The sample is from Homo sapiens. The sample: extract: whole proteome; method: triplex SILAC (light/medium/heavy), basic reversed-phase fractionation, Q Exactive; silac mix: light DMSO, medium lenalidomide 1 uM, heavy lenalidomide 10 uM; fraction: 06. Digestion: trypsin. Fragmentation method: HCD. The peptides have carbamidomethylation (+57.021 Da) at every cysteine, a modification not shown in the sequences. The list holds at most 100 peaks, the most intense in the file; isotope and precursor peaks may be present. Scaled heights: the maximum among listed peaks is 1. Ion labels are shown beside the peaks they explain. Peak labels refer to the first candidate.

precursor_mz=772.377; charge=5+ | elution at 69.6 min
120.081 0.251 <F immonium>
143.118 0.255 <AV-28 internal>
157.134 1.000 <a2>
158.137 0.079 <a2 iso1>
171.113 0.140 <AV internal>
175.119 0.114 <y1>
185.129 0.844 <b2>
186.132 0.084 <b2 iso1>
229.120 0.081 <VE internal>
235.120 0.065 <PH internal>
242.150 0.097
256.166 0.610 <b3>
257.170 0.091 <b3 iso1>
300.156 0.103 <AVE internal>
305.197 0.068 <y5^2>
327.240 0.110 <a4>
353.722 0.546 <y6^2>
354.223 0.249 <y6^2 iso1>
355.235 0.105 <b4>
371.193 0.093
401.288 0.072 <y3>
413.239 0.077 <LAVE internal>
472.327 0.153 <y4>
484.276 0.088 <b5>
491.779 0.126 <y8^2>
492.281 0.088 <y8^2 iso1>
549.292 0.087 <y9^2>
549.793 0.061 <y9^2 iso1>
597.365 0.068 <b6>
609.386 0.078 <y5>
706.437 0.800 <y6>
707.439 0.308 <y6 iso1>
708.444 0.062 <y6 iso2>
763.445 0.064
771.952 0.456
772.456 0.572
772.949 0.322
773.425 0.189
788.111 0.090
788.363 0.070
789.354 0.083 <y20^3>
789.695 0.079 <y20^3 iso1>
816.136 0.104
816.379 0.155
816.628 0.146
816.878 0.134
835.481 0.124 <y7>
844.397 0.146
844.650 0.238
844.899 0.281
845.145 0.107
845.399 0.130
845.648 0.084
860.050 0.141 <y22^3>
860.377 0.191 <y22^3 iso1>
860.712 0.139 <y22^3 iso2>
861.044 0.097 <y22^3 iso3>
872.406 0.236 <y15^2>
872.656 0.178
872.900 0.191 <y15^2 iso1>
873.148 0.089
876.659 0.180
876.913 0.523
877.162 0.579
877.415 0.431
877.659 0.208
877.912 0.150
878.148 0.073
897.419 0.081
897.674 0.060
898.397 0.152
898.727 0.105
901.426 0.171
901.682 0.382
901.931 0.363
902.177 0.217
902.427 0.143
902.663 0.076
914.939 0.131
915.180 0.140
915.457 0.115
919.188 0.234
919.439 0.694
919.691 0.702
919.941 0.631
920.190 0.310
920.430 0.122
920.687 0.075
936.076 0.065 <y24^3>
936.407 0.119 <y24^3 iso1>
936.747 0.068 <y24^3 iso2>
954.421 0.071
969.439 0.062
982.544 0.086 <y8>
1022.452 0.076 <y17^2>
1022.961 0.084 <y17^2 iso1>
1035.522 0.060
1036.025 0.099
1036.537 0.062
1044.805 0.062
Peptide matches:
1. ALAVELLDKVNNPDNHAHYTEADDDDFEPHAIIR: 99%
Modified residues: none
Theoretical neutral mass: 3856.8293 Da
Explained intensity: 44%
Backbone bonds with an ion: 18 of 33
Protein match: Mitogen-activated protein kinase kinase kinase kinase 5 (MAP4K5, Q9Y4K4)
Species: Homo sapiens
Measured neutral mass: 3856.849 Da